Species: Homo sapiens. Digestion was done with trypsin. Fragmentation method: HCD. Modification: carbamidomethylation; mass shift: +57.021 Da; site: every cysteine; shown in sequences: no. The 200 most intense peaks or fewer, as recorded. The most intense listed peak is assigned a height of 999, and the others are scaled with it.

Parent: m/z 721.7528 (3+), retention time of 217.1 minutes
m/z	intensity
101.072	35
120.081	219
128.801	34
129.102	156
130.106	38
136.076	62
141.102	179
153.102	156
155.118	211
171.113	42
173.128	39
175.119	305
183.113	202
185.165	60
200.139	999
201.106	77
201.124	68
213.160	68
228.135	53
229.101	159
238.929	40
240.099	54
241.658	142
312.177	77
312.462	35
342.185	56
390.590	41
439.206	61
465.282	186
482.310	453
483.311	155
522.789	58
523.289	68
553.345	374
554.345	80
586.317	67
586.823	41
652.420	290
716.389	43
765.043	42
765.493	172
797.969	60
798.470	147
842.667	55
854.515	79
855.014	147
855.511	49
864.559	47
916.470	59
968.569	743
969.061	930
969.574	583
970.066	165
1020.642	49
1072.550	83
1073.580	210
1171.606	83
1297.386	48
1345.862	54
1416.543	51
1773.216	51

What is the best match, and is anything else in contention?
{"NIPMLFVRGDGVVLVAPPLR": "very high"}

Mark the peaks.
120.08 -> imm. F; 171.11 -> internal VA; 175.12 -> y1; 185.17 -> internal VL-CO; 200.14 -> a2; 201.11 -> internal PM-CO; 213.16 -> internal VL; 228.14 -> b2; 229.10 -> internal PM; 241.66 -> y4²⁺; 342.19 -> internal IPM; 439.21 -> b4-NH3; 465.28 -> y4-NH3; 482.31 -> y4; 483.31 -> y4+i; 553.35 -> y5; 554.35 -> y5+i; 652.42 -> y6; 716.39 -> b6; 765.49 -> y7; 797.97 -> y15²⁺; 854.52 -> y16²⁺; 855.01 -> y16²⁺+i; 855.51 -> y16²⁺+2i; 864.56 -> y8; 968.57 -> y18²⁺; 1020.64 -> y10

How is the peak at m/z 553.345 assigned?
The identity of the m/z 553.345 peak is y5: the last 5 residues (APPLR), charge 1+.

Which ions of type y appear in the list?
y1, y4, y5, y6, y7, y8, y10, y15, y16 and y18.

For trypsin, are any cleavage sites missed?
Number missed: 1, directly after R8.

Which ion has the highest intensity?
Peak at m/z 200.139, assigned a2: the first 2 residues (NI), charge 1+, minus CO.